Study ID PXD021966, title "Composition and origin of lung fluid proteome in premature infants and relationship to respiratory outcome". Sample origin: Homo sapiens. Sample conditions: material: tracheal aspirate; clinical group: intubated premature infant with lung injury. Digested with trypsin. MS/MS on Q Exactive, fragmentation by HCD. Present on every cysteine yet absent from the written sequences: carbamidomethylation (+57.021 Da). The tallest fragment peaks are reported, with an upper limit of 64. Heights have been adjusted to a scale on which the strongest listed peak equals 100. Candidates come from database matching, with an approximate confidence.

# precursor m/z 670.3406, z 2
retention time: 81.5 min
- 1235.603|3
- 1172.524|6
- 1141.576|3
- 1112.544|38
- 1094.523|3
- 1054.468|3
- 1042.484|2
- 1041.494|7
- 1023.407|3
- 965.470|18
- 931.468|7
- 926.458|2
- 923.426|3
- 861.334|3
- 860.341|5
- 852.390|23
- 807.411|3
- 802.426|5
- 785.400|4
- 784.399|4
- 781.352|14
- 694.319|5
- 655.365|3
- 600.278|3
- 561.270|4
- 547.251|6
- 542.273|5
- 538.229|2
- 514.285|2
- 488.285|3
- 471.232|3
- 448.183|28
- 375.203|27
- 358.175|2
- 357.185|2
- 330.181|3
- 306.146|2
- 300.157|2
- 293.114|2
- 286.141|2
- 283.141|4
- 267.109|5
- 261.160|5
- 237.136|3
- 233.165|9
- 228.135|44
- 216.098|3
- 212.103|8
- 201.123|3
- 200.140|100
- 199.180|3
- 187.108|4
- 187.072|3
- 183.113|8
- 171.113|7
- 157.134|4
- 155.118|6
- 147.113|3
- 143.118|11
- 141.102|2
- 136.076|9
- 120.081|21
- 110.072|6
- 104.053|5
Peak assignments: y3+ +HEY at 448.183 | y4+ +V at 547.251 | y5+ +F at 694.319 | y6+ +S at 781.352 | y7+ +A at 852.390 | y8+ +L at 965.470 | y9+ +F at 1112.544 | b2+ +NI at 228.135 | b3+ +F at 375.203 | b4+ +L at 488.285 | y2-H2O+ at 293.114 | y9-H2O+ at 1094.523 | b3-NH3+ at 358.175 | b10-NH3+ at 1141.576 | a2+ at 200.140 | int(IF-CO) at 233.165 | int(VH) at 237.136 | int(IF) at 261.160 | int(HE) at 267.109 | int(ASF) at 306.146 | int(SFVH) at 471.232 | immonium H at 110.072 | immonium F at 120.081 | immonium Y at 136.076
Possible sequences:
* NIFLASFVHEY	99%
PTMs: none | Monoisotopic mass: 1338.6608 Da | Precursor mass error: +4.3 ppm | Source protein: Alpha-fetoprotein (AFP, P02771) | Protein positions: 348-358 | Peptide ends: one end was not made by the enzyme | Order taken from the database: N1-I2, H9-Y11